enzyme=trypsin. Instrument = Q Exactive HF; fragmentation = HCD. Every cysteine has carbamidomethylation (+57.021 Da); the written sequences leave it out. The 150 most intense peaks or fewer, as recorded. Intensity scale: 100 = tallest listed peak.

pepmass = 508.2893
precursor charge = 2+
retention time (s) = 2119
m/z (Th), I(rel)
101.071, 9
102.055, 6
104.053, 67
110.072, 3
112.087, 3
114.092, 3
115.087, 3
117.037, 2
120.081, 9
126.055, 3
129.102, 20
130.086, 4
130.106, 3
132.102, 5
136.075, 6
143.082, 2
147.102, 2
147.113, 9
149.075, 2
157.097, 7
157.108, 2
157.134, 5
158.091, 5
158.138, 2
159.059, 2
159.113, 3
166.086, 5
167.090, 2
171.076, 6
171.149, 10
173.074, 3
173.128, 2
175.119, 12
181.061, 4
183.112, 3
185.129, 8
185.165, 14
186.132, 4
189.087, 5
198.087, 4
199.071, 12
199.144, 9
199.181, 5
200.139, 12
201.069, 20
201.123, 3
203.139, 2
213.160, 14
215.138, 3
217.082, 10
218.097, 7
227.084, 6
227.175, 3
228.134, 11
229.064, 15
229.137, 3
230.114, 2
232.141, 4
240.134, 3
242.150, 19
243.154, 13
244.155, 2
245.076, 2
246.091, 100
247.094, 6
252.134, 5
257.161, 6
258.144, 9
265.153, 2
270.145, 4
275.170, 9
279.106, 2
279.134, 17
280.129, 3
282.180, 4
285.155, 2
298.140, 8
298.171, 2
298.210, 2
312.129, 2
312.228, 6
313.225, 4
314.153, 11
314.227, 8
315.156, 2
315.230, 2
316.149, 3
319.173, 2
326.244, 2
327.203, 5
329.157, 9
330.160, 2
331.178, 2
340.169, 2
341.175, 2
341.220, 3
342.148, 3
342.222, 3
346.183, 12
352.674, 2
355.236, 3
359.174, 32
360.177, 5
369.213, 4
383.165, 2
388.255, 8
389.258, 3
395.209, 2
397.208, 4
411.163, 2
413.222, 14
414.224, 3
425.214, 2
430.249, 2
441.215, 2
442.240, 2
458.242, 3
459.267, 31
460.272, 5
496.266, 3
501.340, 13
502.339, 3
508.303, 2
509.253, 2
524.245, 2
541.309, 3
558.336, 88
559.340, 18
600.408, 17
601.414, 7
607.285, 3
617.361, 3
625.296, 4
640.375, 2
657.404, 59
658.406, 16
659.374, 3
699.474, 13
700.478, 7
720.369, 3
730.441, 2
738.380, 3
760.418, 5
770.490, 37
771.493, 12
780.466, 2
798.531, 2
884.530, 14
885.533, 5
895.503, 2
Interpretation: MNLVVLNGR
Confidence in the match: 99%
Mods: none; Chemical formula: C43H78N14O12S; Calculated mass: 1014.5644 Da; Mass error: -0.4 ppm; Bond coverage: 8 of 8; Neutral mass: 1014.564 Da; Order not shown by the fragments: none
Fragment annotation: 104.053 (imm M); 112.087 (imm R-17); 157.108 (y_1-18); 158.091 (y_1-17); 171.149 (internal-VV-28); 175.119 (y_1); 185.165 (internal-LV-28); 199.144 (internal-VV); 200.139 (internal-NL-28); 213.160 (internal-LV); 218.097 (a_2); 228.134 (internal-NL); 229.064 (b_2-17); 229.137 (internal-NL M+1); 232.141 (y_2); 246.091 (b_2); 247.094 (b_2 M+1); 285.155 (internal-LNG); 312.228 (internal-LVV); 327.203 (internal-NLV); 329.157 (y_3-17); 330.160 (y_3-17 M+1); 331.178 (a_3); 342.148 (b_3-17); 346.183 (y_3); 359.174 (b_3); 360.177 (b_3 M+1); 430.249 (a_4); 441.215 (b_4-17); 442.240 (y_4-17); 458.242 (b_4); 459.267 (y_4); 460.272 (y_4 M+1); 541.309 (y_5-17); 558.336 (y_5); 559.340 (y_5 M+1); 640.375 (y_6-17); 657.404 (y_6); 658.406 (y_6 M+1); 770.490 (y_7); 771.493 (y_7 M+1); 884.530 (y_8); 885.533 (y_8 M+1)